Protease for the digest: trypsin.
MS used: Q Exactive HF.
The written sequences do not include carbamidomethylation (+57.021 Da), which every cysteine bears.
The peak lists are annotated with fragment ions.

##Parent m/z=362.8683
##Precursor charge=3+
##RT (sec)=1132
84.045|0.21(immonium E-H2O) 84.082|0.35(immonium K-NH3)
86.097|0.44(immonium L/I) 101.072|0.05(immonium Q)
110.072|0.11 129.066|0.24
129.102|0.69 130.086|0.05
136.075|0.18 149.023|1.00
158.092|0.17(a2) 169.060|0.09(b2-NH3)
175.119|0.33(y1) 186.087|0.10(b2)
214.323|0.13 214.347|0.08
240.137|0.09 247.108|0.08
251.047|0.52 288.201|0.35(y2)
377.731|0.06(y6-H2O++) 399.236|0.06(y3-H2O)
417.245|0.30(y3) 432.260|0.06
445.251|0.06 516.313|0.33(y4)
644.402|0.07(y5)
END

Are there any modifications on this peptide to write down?
No, none.

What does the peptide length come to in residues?
Residues: 9.

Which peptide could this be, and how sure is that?
GQEQKVELR
Est. probability: 99%

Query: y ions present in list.
y1, y2, y3, y4 and y5.